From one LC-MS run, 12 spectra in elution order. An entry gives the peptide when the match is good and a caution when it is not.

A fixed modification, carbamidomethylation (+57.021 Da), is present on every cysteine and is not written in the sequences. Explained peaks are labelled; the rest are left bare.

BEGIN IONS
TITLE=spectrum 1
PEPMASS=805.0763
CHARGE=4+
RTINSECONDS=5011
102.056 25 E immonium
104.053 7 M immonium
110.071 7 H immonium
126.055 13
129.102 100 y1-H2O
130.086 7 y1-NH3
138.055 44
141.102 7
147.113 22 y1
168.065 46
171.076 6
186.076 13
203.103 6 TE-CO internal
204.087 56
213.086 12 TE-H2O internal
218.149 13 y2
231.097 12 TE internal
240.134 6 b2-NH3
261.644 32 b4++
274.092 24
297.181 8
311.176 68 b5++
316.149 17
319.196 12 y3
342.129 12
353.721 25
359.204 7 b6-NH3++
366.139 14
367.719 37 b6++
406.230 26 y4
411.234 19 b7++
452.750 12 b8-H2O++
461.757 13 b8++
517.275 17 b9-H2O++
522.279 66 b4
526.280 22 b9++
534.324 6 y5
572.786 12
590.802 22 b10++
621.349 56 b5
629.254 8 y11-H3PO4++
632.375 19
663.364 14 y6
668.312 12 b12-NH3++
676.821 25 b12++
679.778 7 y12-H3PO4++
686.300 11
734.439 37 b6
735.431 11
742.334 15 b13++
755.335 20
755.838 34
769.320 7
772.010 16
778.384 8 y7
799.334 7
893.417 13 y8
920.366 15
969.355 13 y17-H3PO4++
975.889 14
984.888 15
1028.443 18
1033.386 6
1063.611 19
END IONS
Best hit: KQQHVISTEEGDMM(+15.99)ETNS(+79.97)T(+79.97)DDEKSTAK at M+2 (confidence 70%) / KQQHVISTEEGDMM(+15.99)ET(+79.97)NS(+79.97)TDDEKSTAK at M+2 (confidence 15%) / KQQHVISTEEGDMM(+15.99)ET(+79.97)NST(+79.97)DDEKSTAK at M+2 (confidence 10%) / KQQHVISTEEGDM(+15.99)MET(+79.97)NS(+79.97)TDDEKSTAK at M+2 (confidence 10%)
Source protein: Histone deacetylase complex subunit SAP130 (SAP130, Q9H0E3) | Taxon: Homo sapiens | Measured neutral mass: 3216.276 Da (M+2 peak)

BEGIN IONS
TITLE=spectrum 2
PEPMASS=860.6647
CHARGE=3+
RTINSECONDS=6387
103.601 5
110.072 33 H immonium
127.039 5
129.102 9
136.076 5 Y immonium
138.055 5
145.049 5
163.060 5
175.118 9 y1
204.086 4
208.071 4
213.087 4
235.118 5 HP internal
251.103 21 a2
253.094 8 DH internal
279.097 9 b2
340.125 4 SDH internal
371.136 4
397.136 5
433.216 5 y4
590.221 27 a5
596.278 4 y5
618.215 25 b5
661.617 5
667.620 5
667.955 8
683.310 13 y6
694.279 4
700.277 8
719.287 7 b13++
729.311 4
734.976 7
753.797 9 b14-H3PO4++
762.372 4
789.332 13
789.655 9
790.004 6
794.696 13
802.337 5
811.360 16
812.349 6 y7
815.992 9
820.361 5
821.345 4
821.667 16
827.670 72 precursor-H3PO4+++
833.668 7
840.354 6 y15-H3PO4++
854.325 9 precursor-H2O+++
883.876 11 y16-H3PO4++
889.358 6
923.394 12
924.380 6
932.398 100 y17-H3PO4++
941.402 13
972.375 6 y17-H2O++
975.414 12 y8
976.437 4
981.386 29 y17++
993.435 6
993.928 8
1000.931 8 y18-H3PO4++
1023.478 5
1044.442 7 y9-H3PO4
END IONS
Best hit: DYSDHPSGGSYRDS(+79.97)YESYGNSR at M+1 (confidence 95%)
Molecular formula: C104H144N31O45P | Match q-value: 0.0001 | Measured neutral mass: 2578.972 Da (M+1 peak)

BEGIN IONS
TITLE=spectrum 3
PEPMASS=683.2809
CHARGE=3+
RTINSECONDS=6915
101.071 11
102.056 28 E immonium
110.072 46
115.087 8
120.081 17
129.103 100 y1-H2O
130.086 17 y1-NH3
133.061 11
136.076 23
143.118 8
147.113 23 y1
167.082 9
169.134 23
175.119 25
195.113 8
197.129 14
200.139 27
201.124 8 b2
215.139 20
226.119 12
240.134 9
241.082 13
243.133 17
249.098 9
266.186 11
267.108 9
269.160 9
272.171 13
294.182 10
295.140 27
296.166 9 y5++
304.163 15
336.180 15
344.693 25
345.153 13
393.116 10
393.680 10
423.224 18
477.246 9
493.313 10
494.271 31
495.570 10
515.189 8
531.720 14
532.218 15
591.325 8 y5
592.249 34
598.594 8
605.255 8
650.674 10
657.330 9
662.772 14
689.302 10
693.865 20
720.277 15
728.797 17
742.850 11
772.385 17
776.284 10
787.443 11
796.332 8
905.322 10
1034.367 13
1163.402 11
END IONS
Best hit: SLETDEEDS(+79.97)PSEGNSSRK at M+1 (confidence 25%) / SLETDEEDSPS(+79.97)EGNSSRK at M+1 (confidence 5%)
Measured neutral mass: 2046.821 Da (M+1 peak)

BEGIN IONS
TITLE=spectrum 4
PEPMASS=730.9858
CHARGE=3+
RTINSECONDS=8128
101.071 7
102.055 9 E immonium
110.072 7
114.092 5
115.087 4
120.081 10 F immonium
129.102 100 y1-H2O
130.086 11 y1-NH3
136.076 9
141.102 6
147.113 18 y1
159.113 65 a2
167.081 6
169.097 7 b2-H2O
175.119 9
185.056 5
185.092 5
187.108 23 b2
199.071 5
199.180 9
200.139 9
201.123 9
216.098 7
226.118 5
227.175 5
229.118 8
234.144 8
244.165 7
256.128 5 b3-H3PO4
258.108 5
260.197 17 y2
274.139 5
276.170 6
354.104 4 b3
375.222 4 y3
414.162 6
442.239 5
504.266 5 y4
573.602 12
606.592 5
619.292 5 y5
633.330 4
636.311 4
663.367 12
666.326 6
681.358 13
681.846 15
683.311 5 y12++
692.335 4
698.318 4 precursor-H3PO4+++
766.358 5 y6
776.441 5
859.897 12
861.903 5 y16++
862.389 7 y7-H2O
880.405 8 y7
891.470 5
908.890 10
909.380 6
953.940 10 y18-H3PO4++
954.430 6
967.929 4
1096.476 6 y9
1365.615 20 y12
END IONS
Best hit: SVS(+79.97)N(+0.98)GTAKPATSENFDEDLK (confidence 90%)
Molecular formula: C88H140N23O40P | Error: -0.4 ppm | Source protein: Transmembrane protein 87B (TMEM87B, Q96K49) | Taxon: Homo sapiens | Measured neutral mass: 2189.936 Da

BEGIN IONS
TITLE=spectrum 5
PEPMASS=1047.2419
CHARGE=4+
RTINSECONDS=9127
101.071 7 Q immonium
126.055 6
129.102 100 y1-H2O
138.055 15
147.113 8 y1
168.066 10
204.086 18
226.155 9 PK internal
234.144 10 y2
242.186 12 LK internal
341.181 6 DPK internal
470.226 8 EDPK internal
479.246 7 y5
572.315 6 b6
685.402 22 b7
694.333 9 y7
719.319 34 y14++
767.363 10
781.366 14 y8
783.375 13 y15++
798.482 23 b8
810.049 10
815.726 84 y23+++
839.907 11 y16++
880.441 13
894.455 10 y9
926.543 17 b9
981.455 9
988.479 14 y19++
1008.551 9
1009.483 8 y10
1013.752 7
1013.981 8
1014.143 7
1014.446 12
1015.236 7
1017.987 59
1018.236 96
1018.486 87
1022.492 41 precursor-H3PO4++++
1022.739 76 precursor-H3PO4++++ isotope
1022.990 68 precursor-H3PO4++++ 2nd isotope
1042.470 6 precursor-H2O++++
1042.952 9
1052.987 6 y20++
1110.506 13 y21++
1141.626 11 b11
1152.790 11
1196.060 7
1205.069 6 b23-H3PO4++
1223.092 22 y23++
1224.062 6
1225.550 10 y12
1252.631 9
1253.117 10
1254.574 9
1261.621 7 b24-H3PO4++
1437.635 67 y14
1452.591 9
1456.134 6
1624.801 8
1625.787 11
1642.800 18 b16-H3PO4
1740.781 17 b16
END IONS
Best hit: LRSGSALLQSQSS(+79.97)TEDPKDEPAELKPDSEDLSSQSSASK at M+1 (confidence 35%) / LRSGSALLQSQS(+79.97)STEDPKDEPAELKPDSEDLSSQSSASK at M+1 (confidence 30%) / LRSGSALLQS(+79.97)QSSTEDPKDEPAELKPDSEDLSSQSSASK at M+1 (confidence 15%) / LRSGSALLQSQSST(+79.97)EDPKDEPAELKPDSEDLSSQSSASK at M+1 (confidence 15%)
Source protein: E3 ubiquitin-protein ligase BRE1A (RNF20, Q5VTR2) | Taxon: Homo sapiens | Measured neutral mass: 4184.938 Da (M+1 peak)

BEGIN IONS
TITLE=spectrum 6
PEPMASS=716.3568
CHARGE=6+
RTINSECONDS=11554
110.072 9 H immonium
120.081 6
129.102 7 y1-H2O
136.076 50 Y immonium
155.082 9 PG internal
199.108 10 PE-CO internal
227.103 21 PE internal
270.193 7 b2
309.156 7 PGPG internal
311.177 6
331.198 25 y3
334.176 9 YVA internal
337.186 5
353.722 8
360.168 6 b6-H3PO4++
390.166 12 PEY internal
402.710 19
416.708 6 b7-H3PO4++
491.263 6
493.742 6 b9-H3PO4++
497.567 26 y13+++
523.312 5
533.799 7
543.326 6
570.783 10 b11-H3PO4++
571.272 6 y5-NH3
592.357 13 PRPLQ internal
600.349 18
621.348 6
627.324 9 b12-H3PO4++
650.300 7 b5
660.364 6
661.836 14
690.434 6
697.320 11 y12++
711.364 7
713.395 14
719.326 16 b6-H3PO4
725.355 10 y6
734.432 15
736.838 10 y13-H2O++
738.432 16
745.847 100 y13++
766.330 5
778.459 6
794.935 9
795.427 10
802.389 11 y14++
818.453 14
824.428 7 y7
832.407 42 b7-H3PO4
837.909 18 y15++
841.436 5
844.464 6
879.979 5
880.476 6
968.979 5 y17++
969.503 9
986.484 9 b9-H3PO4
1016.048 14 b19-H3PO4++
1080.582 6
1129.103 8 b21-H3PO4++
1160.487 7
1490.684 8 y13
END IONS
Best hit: RLS(+79.97)NVS(+79.97)LPGPGLSVPRPLQPEYVALPSEESHVHQEPSK at M+2 (confidence 90%)
Molecular formula: C183H294N52O63P2 | Source protein: Serine/threonine-protein kinase D3 (PRKD3, O94806) | Taxon: Homo sapiens | Measured neutral mass: 4292.097 Da (M+2 peak)

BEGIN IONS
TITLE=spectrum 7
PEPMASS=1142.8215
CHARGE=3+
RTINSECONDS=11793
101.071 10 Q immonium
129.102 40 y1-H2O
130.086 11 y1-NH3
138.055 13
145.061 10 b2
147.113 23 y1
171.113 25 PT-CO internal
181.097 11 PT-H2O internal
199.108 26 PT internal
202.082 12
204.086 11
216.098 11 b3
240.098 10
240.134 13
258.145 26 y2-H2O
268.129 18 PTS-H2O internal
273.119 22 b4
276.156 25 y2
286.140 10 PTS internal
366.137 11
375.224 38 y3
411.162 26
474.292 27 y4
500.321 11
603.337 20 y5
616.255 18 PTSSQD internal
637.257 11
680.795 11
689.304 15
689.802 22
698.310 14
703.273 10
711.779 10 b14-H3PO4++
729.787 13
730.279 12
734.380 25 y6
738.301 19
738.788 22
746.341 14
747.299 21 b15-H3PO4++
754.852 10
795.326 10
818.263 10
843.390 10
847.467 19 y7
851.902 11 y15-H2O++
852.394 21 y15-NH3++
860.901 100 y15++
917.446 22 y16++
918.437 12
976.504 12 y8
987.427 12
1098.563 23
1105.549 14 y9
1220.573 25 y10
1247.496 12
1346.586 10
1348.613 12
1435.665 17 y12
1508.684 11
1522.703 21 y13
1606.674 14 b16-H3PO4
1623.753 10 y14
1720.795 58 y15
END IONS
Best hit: SGAGSS(+79.97)PETKEQNS(+79.97)ALPTSSQDEELMEVVEK at M+2 (confidence 45%) / SGAGS(+79.97)S(+79.97)PETKEQNSALPTSSQDEELMEVVEK at M+2 (confidence 20%) / SGAGSS(+79.97)PET(+79.97)KEQNSALPTSSQDEELMEVVEK at M+2 (confidence 20%) / SGAGS(+79.97)SPETKEQNS(+79.97)ALPTSSQDEELMEVVEK at M+2 (confidence 5%)
Source protein: Serine/arginine repetitive matrix protein 2 (SRRM2, Q9UQ35) | Taxon: Homo sapiens | Measured neutral mass: 3425.443 Da (M+2 peak)

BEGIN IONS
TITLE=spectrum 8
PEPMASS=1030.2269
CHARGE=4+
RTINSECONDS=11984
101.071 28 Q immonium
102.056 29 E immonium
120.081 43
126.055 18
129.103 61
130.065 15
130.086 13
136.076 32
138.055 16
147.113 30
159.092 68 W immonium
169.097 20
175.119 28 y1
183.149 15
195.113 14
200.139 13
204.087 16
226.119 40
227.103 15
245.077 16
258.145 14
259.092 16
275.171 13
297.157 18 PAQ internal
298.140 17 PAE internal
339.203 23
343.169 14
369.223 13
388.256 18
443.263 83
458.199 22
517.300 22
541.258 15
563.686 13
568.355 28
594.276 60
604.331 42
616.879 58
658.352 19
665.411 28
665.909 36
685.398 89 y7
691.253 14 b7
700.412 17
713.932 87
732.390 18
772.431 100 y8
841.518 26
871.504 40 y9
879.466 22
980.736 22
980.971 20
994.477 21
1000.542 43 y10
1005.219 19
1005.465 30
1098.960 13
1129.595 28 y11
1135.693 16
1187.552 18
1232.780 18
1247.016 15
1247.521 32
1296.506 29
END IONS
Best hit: SSQDGDTPAQAS(+79.97)PPEEKVPAELDEVGSWEEVSPATAAVR at M+1 (confidence 55%)
Measured neutral mass: 4116.878 Da (M+1 peak)

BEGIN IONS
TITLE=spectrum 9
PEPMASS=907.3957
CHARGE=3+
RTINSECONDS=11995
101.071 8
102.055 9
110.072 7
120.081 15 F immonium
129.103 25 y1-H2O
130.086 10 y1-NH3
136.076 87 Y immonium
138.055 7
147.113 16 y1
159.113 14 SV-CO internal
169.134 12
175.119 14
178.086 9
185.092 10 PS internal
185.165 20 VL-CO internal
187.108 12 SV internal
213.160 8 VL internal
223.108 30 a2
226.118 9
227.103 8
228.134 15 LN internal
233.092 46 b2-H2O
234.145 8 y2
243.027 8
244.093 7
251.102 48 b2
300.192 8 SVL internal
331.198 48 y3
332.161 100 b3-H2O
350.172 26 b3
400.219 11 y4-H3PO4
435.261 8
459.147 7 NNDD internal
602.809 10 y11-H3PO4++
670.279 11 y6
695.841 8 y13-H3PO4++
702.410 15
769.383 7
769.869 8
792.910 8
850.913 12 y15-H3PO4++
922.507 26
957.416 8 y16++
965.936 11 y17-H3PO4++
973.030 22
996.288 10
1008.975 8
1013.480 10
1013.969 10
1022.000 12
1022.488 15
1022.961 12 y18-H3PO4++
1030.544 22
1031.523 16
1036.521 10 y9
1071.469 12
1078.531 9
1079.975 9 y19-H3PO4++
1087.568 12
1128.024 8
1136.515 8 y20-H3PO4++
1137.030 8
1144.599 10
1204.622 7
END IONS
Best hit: YSVLNNDDYFADVS(+79.97)PLRATS(+79.97)PSK at M+1 (confidence 95%)
Molecular formula: C113H173N29O45P2 | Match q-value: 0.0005 | Source protein: Lysine-rich nucleolar protein 1 (KNOP1, Q1ED39) | Taxon: Homo sapiens | Measured neutral mass: 2719.165 Da (M+1 peak)

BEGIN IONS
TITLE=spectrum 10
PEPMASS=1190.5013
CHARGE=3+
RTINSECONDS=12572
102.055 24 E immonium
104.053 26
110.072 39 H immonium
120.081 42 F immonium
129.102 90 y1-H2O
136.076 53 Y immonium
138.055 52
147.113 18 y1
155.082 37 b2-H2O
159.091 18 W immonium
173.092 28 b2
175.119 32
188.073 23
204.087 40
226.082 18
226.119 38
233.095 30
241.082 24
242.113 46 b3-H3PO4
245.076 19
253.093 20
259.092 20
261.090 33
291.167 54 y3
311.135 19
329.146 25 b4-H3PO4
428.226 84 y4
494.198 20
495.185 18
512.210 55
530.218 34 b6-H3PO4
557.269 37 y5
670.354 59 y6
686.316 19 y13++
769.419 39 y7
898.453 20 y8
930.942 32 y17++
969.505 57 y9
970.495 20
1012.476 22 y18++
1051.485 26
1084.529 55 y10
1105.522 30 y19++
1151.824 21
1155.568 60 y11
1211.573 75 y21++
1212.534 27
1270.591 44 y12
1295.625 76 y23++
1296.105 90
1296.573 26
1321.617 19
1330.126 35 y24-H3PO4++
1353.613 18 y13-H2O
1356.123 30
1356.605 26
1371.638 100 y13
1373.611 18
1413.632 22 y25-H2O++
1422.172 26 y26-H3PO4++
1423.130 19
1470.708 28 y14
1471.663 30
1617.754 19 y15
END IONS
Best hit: ATS(+79.97)SSNPSS(+79.97)PAPDWYKDFVTDADAEVLEHSGK at M+1 (confidence 35%) / ATSSS(+79.97)NPSS(+79.97)PAPDWYKDFVTDADAEVLEHSGK at M+1 (confidence 20%) / ATSS(+79.97)SNPSS(+79.97)PAPDWYKDFVTDADAEVLEHSGK at M+1 (confidence 15%) / ATSSSNPS(+79.97)S(+79.97)PAPDWYKDFVTDADAEVLEHSGK at M+1 (confidence 15%)
Source protein: Transcriptional regulator ATRX (ATRX, P46100) | Taxon: Homo sapiens | Measured neutral mass: 3568.482 Da (M+1 peak)

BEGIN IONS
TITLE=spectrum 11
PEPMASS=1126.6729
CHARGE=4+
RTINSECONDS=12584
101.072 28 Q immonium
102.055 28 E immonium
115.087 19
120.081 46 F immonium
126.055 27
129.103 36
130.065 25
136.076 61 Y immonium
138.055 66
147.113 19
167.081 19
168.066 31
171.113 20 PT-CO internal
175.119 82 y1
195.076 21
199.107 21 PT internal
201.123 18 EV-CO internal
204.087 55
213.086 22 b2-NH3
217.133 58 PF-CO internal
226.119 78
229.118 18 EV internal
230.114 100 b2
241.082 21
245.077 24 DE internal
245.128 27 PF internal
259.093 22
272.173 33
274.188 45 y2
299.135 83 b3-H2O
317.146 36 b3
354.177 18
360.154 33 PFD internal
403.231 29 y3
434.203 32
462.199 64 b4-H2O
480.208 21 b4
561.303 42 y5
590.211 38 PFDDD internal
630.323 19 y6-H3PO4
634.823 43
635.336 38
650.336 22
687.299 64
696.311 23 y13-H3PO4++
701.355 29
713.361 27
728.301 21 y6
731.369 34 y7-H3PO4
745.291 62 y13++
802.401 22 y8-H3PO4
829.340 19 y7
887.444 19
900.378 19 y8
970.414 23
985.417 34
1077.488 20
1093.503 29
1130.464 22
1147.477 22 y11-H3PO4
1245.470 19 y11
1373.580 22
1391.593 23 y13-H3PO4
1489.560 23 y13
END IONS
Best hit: TQSYPTDWS(+79.97)DDESNNPFSSTDANGDSNPFDDDATS(+79.97)GTEVR at M+2 (confidence 20%) / TQSYPTDWSDDESNNPFSSTDAN(+0.98)GDS(+79.97)NPFDDDATS(+79.97)GTEVR at M+1 (confidence 15%) / TQSYPTDWSDDES(+79.97)NNPFSSTDANGDSNPFDDDATS(+79.97)GTEVR at M+2 (confidence 10%) / TQSYPTDWSDDESNNPFS(+79.97)STDANGDSNPFDDDATS(+79.97)GTEVR at M+2 (confidence 10%)
Measured neutral mass: 4502.662 Da (M+2 peak)

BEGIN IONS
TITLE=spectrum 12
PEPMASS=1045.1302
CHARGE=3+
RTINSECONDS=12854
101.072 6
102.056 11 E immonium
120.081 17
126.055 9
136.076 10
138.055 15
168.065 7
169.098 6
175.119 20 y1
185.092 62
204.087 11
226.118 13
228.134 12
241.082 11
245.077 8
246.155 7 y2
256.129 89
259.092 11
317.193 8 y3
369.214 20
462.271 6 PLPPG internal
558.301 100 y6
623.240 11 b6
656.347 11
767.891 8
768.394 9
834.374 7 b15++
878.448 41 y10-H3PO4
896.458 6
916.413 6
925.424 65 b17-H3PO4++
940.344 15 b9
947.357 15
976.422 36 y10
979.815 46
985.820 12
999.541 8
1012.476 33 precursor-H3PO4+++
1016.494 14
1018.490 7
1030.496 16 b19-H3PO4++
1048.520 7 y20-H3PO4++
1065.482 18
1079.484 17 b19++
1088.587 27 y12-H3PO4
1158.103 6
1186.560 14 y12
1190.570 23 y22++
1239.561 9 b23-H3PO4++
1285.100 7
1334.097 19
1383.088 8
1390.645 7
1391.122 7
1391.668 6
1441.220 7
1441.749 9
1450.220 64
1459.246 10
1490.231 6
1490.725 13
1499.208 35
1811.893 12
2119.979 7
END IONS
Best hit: AAAIT(+79.97)DMADLEELSRLS(+79.97)PLPPGS(+79.97)PGSAAR (confidence 75%) / AAAIT(+79.97)DMADLEELS(+79.97)RLSPLPPGS(+79.97)PGSAAR (confidence 10%)
Source protein: Zinc finger protein AEBP2 (AEBP2, Q6ZN18) | Taxon: Homo sapiens | Measured neutral mass: 3132.369 Da

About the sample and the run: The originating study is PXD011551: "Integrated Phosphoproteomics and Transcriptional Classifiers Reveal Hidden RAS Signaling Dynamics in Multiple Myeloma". The sample analysed here came from Homo sapiens. Recorded for this sample: health: multiple myeloma; strain: MM.1S; extract: phosphopeptide enrichment (Fe3+-IMAC). Digested with trypsin. MS/MS on Q Exactive Plus, fragmentation by HCD.